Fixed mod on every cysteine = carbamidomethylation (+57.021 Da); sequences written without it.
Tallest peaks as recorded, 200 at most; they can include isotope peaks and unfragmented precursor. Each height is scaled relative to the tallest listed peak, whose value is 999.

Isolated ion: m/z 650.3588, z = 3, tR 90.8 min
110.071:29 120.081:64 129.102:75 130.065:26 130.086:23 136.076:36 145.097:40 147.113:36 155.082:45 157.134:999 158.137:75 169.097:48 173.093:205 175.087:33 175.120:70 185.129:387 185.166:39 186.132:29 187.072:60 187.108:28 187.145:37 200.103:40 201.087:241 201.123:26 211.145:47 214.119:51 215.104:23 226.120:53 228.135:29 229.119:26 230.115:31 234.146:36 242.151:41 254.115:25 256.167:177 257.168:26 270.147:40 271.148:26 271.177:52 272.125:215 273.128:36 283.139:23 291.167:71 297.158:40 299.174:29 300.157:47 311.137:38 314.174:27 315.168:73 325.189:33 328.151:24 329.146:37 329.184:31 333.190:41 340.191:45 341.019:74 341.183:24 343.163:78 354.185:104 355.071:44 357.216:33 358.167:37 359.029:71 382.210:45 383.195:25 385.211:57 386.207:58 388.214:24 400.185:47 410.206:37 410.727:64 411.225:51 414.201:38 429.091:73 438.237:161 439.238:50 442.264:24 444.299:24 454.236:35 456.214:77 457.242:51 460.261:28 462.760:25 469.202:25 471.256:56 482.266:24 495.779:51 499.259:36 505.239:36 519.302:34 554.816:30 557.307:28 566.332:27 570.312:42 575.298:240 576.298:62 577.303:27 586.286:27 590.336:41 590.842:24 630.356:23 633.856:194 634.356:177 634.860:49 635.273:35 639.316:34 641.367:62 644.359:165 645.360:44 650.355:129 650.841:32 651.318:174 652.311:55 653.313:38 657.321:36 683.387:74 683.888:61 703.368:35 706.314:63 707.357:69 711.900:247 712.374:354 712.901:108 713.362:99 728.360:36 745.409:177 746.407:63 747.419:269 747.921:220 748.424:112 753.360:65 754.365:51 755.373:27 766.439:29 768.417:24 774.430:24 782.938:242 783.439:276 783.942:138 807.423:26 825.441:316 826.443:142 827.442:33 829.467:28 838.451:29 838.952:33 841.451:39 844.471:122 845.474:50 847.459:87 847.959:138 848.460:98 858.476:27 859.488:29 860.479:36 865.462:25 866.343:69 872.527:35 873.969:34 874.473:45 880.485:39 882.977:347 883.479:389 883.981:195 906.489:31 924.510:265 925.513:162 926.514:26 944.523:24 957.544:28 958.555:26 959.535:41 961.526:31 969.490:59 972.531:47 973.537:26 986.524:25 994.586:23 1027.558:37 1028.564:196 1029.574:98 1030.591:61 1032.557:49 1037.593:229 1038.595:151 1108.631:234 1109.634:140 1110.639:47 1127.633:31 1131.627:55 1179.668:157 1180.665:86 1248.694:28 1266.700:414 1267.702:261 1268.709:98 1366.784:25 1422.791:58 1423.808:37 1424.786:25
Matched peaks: 110.071 [Imm-H], 120.081 [Imm-F], 129.102 [y1-H2O], 130.086 [y1-NH3], 147.113 [y1], 157.134 [a2], 158.137 [a2 M+1], 169.097 [int(VS-H2O)], 173.093 [int(AE-CO)], 185.129 [b2], 186.132 [b2 M+1], 187.108 [int(VS)], 200.103 [int(AAG)], 201.087 [int(AE)], 228.135 [int(AGV)], 230.115 [int(SAA)], 234.146 [y2], 254.115 [int(AEA-H2O)], 256.167 [b3], 257.168 [b3 M+1], 272.125 [int(AEA)], 273.128 [int(AEA) M+1], 291.167 [y3], 299.174 [int(AAGV)], 314.174 [int(IAE)], 315.168 [int(AGVS)], 329.146 [int(EAAG)], 329.184 [int(VSAA)], 343.163 [int(AEAA)], 357.216 [a4], 385.211 [b4], 388.214 [int(IHH)], 438.237 [y4], 439.238 [y4 M+1], 462.760 [y8^2], 519.302 [y9^2], 554.816 [y10^2], 575.298 [y5], 576.298 [y5 M+1], 577.303 [y5 M+2], 590.336 [y11^2], 590.842 [y11^2 M+1], 633.856 [y12^2], 634.356 [y12^2 M+1], 634.860 [y12^2 M+2], 644.359 [p-H2O^3], 683.387 [y13^2], 683.888 [y13^2 M+1], 711.900 [y14^2], 747.419 [y15^2], 747.921 [y15^2 M+1], 748.424 [y15^2 M+2], 774.430 [y16-NH3^2], 782.938 [y16^2], 783.439 [y16^2 M+1], 783.942 [y16^2 M+2], 807.423 [y7-H2O], 825.441 [y7], 826.443 [y7 M+1], 827.442 [y7 M+2], 838.451 [y17-H2O^2], 838.952 [y17-NH3^2], 841.451 [b10], 847.459 [y17^2], 847.959 [y17^2 M+1], 848.460 [y17^2 M+2], 858.476 [b18^2], 873.969 [y18-H2O^2], 874.473 [y18-H2O^2 M+1], 882.977 [y18^2], 883.479 [y18^2 M+1], 883.981 [y18^2 M+2], 924.510 [y8], 925.513 [y8 M+1], 926.514 [y8 M+2], 1037.593 [y9], 1038.595 [y9 M+1], 1108.631 [y10], 1109.634 [y10 M+1], 1110.639 [y10 M+2], 1179.668 [y11], 1180.665 [y11 M+1], 1248.694 [y12-H2O], 1266.700 [y12], 1267.702 [y12 M+1], 1268.709 [y12 M+2], 1422.791 [y14]
Likeliest peptide: AIAEAAGVSAALVIHHFGSK
ID confidence: firm, 99%
Mods: none | Calculated monoisotopic mass: 1948.0530 Da | Error: +0.8 ppm | Intensity explained: 65% | Cleavages seen: 17 of 19 | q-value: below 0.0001 | Protein match: HTH-type transcriptional regulatory protein RaaS (raaS, O86312) | Protein positions: 31-50 | Species: Mycobacterium tuberculosis

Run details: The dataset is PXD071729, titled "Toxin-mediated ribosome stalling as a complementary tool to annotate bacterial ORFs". The sample is from Mycobacterium tuberculosis H37Rv. Cultures induced with anhydrotetracycline 36 h, labelled with azidohomoalanine 12 h; newly synthesized proteins captured on alkyne click-chemistry resin, on-column trypsin digestion; label-free LC-MS/MS on Orbitrap Eclipse. Digested with trypsin. The instrument was Orbitrap Eclipse.